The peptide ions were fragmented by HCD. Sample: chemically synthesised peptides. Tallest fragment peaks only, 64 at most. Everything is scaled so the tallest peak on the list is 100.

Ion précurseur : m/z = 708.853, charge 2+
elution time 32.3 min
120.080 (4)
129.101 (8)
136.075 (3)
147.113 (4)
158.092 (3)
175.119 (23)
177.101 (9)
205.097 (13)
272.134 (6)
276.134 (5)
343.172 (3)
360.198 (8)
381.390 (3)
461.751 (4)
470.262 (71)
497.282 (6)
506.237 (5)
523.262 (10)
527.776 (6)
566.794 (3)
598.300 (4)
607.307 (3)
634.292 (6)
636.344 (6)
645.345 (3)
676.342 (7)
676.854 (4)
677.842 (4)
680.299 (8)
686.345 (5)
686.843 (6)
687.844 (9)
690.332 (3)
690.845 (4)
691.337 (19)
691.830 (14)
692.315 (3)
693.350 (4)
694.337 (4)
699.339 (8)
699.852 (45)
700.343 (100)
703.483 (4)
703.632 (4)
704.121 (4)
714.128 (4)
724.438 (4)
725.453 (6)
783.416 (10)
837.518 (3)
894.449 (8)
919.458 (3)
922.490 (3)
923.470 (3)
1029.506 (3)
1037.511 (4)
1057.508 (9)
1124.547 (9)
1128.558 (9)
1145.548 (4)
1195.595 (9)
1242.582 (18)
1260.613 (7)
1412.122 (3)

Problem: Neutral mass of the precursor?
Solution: 1415.691 Da, obtained as 2 × (m/z − 1.00728).

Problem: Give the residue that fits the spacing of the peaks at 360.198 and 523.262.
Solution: Gap of 163.064 observed, consistent with residue mass 163.063 for tyrosine (Y).

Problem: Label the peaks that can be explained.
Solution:
  120.080 immonium F
  136.075 immonium Y
  158.092 y1-NH3
  175.119 y1
  177.101 a2
  205.097 b2
  272.134 y2-NH3
  276.134 b3
  343.172 y3-NH3
  360.198 y3
  461.751 y7-NH3++
  470.262 y7++
  506.237 y4-NH3
  523.262 y4
  527.776 y8++
  598.300 y10-NH3++
  634.292 b6
  636.344 y5
  699.852 prec-H2O++
  700.343 prec-NH3++
  783.416 y6
  894.449 b8
  922.490 y7-NH3
  1037.511 y8-NH3
  1057.508 b9
  1124.547 y9-NH3
  1128.558 b10
  1195.595 y10-NH3
  1242.582 b11

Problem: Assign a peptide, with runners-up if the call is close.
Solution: {"GFASDRFLYANR": "99%"}

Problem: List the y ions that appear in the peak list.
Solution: y1, y3, y4, y5, y6, y7 and y8.

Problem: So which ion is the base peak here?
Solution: Assignment for m/z 700.343: prec-NH3++, i.e. the whole peptide after loss of ammonia.

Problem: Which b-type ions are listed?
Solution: b2, b3, b6, b8, b9, b10 and b11.